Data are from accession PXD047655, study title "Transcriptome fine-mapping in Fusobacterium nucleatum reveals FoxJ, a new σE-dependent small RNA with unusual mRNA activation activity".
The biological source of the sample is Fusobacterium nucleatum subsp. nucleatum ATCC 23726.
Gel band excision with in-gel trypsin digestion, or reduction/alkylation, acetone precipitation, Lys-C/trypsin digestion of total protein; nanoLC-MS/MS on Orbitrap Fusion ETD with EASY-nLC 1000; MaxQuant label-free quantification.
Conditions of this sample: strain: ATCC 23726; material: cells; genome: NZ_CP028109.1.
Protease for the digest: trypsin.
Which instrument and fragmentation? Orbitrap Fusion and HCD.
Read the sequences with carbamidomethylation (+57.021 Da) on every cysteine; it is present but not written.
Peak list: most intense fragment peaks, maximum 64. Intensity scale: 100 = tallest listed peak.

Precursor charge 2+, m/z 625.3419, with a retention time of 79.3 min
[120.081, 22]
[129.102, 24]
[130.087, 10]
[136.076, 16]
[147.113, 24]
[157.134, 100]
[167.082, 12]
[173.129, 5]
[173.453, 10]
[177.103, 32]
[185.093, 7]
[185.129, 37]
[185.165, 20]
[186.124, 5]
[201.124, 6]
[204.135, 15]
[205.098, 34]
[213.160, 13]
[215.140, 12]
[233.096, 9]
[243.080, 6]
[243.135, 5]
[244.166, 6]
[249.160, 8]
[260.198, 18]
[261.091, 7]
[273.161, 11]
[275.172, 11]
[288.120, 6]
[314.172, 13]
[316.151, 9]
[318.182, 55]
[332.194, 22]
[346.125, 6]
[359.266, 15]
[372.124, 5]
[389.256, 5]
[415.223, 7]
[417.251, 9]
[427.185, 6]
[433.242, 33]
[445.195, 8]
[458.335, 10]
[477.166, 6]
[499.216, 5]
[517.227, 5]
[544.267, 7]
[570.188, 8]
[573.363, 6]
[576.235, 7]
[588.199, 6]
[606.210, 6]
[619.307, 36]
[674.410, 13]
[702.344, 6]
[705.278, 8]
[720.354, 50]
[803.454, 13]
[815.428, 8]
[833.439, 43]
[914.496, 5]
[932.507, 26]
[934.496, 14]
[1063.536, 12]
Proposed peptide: GFIVLTGETGAGK
Chance of being right: 99%
Alternatives: none in contention
Elemental formula: C56H92N14O18 | Monoisotopic mass: 1248.6714 Da | Precursor error: -1.7 ppm | Matched intensity: 53% | Species: Fusobacterium nucleatum
Interpreted peaks:
m/z 147.113: y1
m/z 204.135: y2
m/z 275.172: y3
m/z 332.194: y4
m/z 433.242: y5
m/z 619.307: y7
m/z 720.354: y8
m/z 833.439: y9
m/z 932.507: y10
m/z 205.098: b2
m/z 318.182: b3
m/z 417.251: b4
m/z 129.102: y1-18
m/z 130.087: y1-17
m/z 186.124: y2-18
m/z 702.344: y8-18
m/z 815.428: y9-18
m/z 914.496: y10-18
m/z 177.103: a2
m/z 389.256: a4
m/z 185.165: internal IV-28
m/z 213.160: internal IV
m/z 215.140: internal LT
m/z 288.120: internal TGE
m/z 120.081: immonium F